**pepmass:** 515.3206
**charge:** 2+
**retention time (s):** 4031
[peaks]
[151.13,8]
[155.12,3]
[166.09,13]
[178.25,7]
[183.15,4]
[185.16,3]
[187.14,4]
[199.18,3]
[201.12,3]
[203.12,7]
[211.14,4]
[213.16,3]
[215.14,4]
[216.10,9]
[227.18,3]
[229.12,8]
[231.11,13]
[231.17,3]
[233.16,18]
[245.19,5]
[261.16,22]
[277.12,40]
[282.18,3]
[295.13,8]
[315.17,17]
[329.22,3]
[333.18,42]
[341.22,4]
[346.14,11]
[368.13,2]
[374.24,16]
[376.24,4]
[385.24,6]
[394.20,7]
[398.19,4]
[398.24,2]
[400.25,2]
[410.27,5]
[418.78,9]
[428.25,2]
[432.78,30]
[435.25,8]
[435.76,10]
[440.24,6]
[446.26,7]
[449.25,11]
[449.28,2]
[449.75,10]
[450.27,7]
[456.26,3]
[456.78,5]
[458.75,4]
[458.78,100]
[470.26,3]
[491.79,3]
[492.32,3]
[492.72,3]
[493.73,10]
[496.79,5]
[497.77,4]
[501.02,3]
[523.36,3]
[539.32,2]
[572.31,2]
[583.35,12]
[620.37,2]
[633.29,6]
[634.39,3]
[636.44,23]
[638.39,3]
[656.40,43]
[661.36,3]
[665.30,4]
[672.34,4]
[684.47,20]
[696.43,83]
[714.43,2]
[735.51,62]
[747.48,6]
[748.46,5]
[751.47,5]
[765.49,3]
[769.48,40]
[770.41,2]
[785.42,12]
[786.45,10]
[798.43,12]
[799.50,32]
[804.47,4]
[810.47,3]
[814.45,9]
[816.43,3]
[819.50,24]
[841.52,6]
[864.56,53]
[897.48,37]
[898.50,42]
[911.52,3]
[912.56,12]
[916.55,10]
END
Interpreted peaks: 166.09: y1; 295.13: y2; 394.20: y3; 620.37: y5; 748.46: y6; 819.50: y7; 916.55: y8; 458.78: y8^2; 211.14: b2; 282.18: b3; 410.27: b4; 523.36: b5; 636.44: b6; 735.51: b7; 864.56: b8; 432.78: b8^2; 277.12: y2-H2O; 450.27: y8-NH3^2; 183.15: a2
Rank 1: LPAKILVEF
Estimated probability: 99%
Modifications: none; Calculated mass: 1028.6270 Da; Matched intensity: 34%; Cleavages seen: 8 of 8; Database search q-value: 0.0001; Protein: Outer kinetochore KNL1 complex subunit ZWINT (ZWINT, O95229); Precursor neutral mass: 1028.627 Da
Probable co-eluting peptide: VMDPTKILI [z=2] - 245.19: y2; 346.14: b3; 672.34: b6; 684.47: y6; 785.42: b7; 799.50: y7; 898.50: b8

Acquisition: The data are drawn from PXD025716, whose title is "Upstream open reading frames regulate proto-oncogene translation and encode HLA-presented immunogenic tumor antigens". Origin (species): Homo sapiens. Sample conditions: material: CD34-enriched hematopoietic progenitor cells from mobilized blood; clinical group: benign (no hematological malignancy); extract: HLA class I peptides (W6/32 immunoaffinity); method: nano-LC-MS/MS, Orbitrap Fusion Lumos, CID, positive. Was there a digestion step? No, the peptides were measured without protease treatment. The spectra were recorded with CID fragmentation.